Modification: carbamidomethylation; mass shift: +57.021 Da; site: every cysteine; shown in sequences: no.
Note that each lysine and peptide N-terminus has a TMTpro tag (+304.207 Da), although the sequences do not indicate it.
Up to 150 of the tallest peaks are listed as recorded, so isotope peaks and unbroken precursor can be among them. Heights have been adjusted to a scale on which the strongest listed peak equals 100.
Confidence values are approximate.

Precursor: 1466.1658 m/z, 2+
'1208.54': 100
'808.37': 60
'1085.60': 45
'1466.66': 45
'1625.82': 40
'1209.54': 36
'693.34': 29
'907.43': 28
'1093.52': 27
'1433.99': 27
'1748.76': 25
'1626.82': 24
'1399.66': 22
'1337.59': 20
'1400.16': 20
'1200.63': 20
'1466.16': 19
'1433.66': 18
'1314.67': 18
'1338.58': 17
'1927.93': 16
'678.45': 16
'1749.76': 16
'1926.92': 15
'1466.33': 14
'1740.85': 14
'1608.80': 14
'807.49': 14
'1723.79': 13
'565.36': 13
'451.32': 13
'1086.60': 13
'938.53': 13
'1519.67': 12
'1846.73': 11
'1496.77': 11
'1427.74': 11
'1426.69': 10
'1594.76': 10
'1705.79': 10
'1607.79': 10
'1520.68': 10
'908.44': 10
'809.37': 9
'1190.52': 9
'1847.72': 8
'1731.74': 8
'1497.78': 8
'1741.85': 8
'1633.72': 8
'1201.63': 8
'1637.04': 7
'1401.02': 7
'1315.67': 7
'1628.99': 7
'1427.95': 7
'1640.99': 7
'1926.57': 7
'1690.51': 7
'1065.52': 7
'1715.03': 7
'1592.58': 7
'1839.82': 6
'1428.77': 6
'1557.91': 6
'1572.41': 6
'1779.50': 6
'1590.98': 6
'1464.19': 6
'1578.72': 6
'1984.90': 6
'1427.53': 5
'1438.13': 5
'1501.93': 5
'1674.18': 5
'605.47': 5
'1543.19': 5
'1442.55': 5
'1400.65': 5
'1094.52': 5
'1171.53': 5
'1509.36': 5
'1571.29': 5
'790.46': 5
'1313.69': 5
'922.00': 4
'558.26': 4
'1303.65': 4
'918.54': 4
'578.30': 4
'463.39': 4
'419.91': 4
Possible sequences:
#1 SGEDDVWDES(+79.97)LNDFMELNK (confidence 0.99)
Monoisotopic mass: 2930.3178 Da | Backbone bonds with an ion: 14 of 18 | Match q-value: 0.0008 | Neutral mass: 2930.317 Da | Order not fixed by the main ion series: S1-D4, S10-L11
Annotation: y1 +K 451.32, y2 +N 565.36, y3 +L 678.45, y4 +E 807.49, y5 +M 938.53, y6 +F 1085.60, y7 +D 1200.63, y8 +N 1314.67, y10 +S(+79.97)L 1594.76, y11 +E 1723.79, b4 693.34, b5 +D 808.37, b6 +V 907.43, b7 +W 1093.52, b8 +D 1208.54, b9 +E 1337.59, b13 1846.73, y4-NH3 790.46, y10-H3PO4 1496.77, y11-H3PO4 1625.82, y11-H2O 1705.79, y12-H3PO4 1740.85, y13-H3PO4 1926.92, b8-H2O 1190.52, b12-H3PO4 1633.72, b13-H3PO4 1748.76, a7 1065.52, b5 13C 809.37, b6 13C 908.44, y6 13C 1086.60, b7 13C 1094.52, y7 13C 1201.63, b8 13C 1209.54, y8 13C 1315.67, b9 13C 1338.58, y10-H3PO4 13C 1497.78, y11-H3PO4 13C 1626.82, y12-H3PO4 13C 1741.85, b13-H3PO4 13C 1749.76, b13 13C 1847.72, y13-H3PO4 13C 1927.93

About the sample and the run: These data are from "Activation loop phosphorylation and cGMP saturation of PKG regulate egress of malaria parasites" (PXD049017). Derived from Plasmodium falciparum 3D7. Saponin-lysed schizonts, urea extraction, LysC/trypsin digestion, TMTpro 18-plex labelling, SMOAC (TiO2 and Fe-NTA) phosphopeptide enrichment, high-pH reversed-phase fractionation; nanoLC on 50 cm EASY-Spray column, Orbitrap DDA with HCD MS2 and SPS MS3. Experimental condition: strain: 3D7; material: schizonts; treatment: compound 2 for 2 h then washout for 15 min; extract: phosphopeptides (SMOAC TiO2 and Fe-NTA), high pH reversed-phase fraction; tmt mix: PKG-GFP control, pkg T695A and pkg T695E lines (rapamycin treated), 3 biological x 2 technical replicates; fraction: 4. Digestion: trypsin. Mass spectrometer Orbitrap Eclipse, fragmentation CID.